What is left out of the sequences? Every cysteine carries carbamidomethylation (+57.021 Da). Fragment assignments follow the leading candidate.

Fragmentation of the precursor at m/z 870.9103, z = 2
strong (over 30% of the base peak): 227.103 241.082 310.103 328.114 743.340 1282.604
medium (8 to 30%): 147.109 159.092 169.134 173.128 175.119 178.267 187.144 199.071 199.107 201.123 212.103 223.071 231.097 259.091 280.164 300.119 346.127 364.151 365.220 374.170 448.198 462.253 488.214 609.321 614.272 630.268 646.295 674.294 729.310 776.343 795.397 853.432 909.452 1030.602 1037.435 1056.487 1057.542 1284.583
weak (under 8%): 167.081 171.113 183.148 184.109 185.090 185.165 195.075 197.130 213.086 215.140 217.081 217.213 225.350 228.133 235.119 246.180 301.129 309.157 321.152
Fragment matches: 147.109 y_1+, 159.092 immonium W, 231.097 a_2+, 241.082 b_2-H2O+, 246.180 y_2+, 259.091 b_2+, 328.114 b_3-H2O+, 364.151 int FSE, 374.170 int PEF, 448.198 int FNW, 462.253 y_4+, 488.214 int PEFN, 609.321 y_5+, 674.294 int PEFNW, 795.397 y_6+, 1282.604 y_10+
Proposed sequence: EESLPEFNWFSEVK
Estimated probability: 99%
Elemental formula: C81H113N17O26; Calculated mass: 1739.8043 Da; Precursor mass error: +1.0 ppm; Cleavages seen: 7 of 13; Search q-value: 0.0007; From protein: Uncharacterized protein (g.37678, A0A1B6F2Y0); Position in protein: 529-542; Measured neutral mass: 1739.806 Da; Order taken from the database: S3-L4, P5-N8, S11-E12

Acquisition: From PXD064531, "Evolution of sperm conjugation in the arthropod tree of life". Sample conditions: organism: Cuerna striata; material: spermatostyles (pooled from several males); extract: SDS-PAGE gel slice, in-gel tryptic digest; fraction: gel slice 2. The digesting enzyme was trypsin. The experiment used Orbitrap Fusion Lumos as its mass spectrometer.